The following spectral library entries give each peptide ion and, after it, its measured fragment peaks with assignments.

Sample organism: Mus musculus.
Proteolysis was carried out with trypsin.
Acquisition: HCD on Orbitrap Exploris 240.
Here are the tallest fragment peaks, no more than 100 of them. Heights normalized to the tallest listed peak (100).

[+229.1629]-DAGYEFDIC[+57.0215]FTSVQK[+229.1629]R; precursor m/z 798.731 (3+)
110.070 [8%] 112.085 [3%] [R-17 immonium] 114.162 [3%] 120.079 [51%] [F immonium] 133.041 [14%] [C(cam) immonium]
136.074 [21%] [Y immonium] 175.116 [24%] [y1] 176.157 [4%] 186.150 [3%] 188.157 [6%]
193.094 [4%] 195.073 [4%] 201.120 [5%] 229.079 [6%] 230.167 [49%] [whole tag]
231.109 [4%] [int FT-18] 248.177 [11%] 249.120 [3%] [int FT] 263.099 [7%] [int FD] 273.207 [7%]
280.107 [5%] 293.108 [3%] [int YE] 332.104 [4%] 344.208 [4%] 345.192 [35%] [b1]
350.129 [3%] [int GYE] 374.128 [3%] [int EFD-18] 376.270 [14%] 383.178 [5%] 388.234 [9%] [a2]
391.137 [3%] [int C[+57.0215]FT-18] 392.139 [4%] [int EFD] 409.147 [4%] [int C[+57.0215]FT] 416.228 [12%] [b2] 473.249 [24%] [b3]
473.320 [4%] 504.326 [5%] 515.342 [5%] [y2-17] 532.370 [4%] [y2] 543.327 [4%]
547.821 [4%] [y7^2] 608.315 [16%] [a4] 627.835 [11%] [y8^2] 636.309 [37%] [b4] 643.399 [12%] [y3-17]
656.406 [4%] 660.425 [7%] [y3] 684.376 [25%] [y9^2] 703.392 [3%] 715.445 [7%]
723.340 [6%] 737.356 [9%] [a5] 741.890 [4%] [y10^2] 742.465 [5%] [y4-17] 755.473 [4%]
765.349 [66%] [b5] 773.460 [4%] 784.394 [4%] 793.058 [6%] [precursor-17^3] 815.420 [5%] [y11^2]
829.495 [12%] [y5-17] 838.365 [19%] 839.366 [22%] 846.523 [15%] [y5] 879.941 [4%] [y12^2]
883.529 [4%] 884.422 [4%] [a6] 909.401 [24%] 910.403 [29%] 912.413 [10%] [b6]
930.540 [12%] [y6-17] 947.567 [19%] [y6] 990.483 [5%] 1009.429 [3%] [b7-18] 1023.485 [7%]
1025.502 [4%] [y15^2] 1026.001 [9%] 1027.440 [100%] [b7] 1077.610 [9%] [y7-17] 1083.013 [6%]
1094.634 [18%] [y7] 1099.552 [3%] 1110.021 [5%] 1110.523 [7%] 1118.528 [6%]
1119.033 [21%] 1140.522 [15%] [b8] 1152.524 [4%] 1194.619 [4%] 1210.632 [8%]
1211.620 [5%] 1213.634 [6%] 1237.640 [10%] [y8-17] 1254.664 [24%] [y8] 1300.556 [7%] [b9]
1367.746 [9%] [y9] 1482.767 [7%] [y10] 1629.838 [6%] [y11] 1758.868 [3%] [y12] 1895.883 [4%]
Confidence: 0.99

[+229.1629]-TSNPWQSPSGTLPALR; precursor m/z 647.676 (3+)
110.070 [2%] 112.085 [1%] [R-17 immonium] 115.085 [1%] 116.069 [1%] 125.069 [2%]
157.095 [5%] [int SP-28] 158.090 [1%] [y1-17] 159.089 [5%] [W immonium] 167.079 [1%] [int SP-18] 169.094 [3%] [int PA]
170.057 [1%] 171.074 [2%] 175.116 [11%] [y1] 185.089 [5%] [int SP] 198.084 [2%] [int QS-18]
199.068 [2%] 216.095 [2%] [int QS] 224.099 [2%] 228.102 [1%] 230.166 [5%] [whole tag]
256.140 [7%] [int PW-28] 271.172 [3%] [y2-17] 282.177 [3%] [int LPA] 284.135 [6%] [int PW] 288.198 [1%] [y2]
292.661 [1%] 303.218 [1%] [a1] 315.172 [2%] 325.145 [4%] 331.213 [3%] [b1]
342.208 [1%] [y3-17] 343.156 [2%] [int PSGT] 376.270 [1%] 385.207 [1%] 385.699 [4%]
390.249 [1%] [a2] 394.213 [8%] 396.253 [2%] 399.697 [3%] 400.233 [3%] [b2-18]
408.211 [1%] 412.191 [1%] [int PWQ] 418.243 [10%] [b2] 428.243 [1%] 435.270 [2%]
438.229 [2%] 439.259 [11%] [y4-17] 456.261 [2%] [y9^2] 456.285 [13%] [y4] 486.280 [1%]
487.263 [4%] 502.275 [1%] 504.290 [12%] [a3] 514.275 [5%] [b3-18] 531.281 [2%]
532.284 [100%] [b3] 569.368 [4%] [y5] 629.336 [9%] [b4] 670.414 [3%] [y6] 686.354 [1%]
709.419 [1%] [y7-18] 727.433 [11%] [y7] 786.416 [2%] 787.417 [10%] [a5] 796.456 [3%] [y8-18]
814.413 [2%] 814.465 [17%] [y8] 815.411 [10%] [b5] 824.446 [1%] 832.438 [3%]
893.505 [3%] [y9-18] 911.515 [29%] [y9] 915.475 [1%] [a6] 943.466 [5%] [b6] 968.535 [2%]
980.534 [2%] [y10-18] 998.545 [19%] [y10] 1002.504 [1%] 1031.502 [1%] 1091.567 [2%]
1108.591 [2%] [y11-18] 1109.582 [4%] [y11-17] 1126.601 [6%] [y11]
Confidence: 0.99